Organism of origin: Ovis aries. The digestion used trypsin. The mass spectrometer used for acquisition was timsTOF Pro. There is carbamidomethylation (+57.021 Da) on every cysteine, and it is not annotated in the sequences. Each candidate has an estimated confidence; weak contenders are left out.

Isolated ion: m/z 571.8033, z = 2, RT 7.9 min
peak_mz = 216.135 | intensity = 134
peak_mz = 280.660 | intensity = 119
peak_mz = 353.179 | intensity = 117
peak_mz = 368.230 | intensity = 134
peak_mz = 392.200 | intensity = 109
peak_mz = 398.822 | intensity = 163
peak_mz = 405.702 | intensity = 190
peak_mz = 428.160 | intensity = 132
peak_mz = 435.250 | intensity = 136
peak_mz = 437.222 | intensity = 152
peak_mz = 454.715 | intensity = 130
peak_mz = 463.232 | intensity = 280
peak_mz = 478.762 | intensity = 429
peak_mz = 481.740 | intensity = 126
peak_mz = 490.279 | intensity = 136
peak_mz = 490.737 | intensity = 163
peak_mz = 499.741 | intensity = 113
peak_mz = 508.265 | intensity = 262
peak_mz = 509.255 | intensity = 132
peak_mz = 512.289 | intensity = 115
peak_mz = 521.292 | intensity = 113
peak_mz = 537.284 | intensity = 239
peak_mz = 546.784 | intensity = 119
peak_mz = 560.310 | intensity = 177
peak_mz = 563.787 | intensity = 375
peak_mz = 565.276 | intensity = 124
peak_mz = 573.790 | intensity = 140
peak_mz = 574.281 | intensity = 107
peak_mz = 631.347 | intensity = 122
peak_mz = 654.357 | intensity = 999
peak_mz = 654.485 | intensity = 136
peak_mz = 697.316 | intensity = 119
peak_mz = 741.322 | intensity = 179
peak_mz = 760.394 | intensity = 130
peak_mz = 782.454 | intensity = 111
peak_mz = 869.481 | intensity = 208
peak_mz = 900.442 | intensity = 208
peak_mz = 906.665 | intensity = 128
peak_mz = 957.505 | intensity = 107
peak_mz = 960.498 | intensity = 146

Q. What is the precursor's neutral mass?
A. Result 1141.592 Da; calc: (m/z − 1.00728) × 2.

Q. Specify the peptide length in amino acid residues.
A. The peptide has 11 residues.

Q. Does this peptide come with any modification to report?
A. No, none to report.

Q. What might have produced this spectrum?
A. WSSKPGNPAAK
Estimated probability: 0.99

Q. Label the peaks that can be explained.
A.
- 654.357: y7
- 782.454: y8
- 869.481: y9
- 435.250: y9++
- 478.762: y10++
- 463.232: b9++
- 368.230: y4-H2O
- 454.715: b9-NH3++

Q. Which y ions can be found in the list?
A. y7, y8, y9 and y10.

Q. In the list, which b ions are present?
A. b9.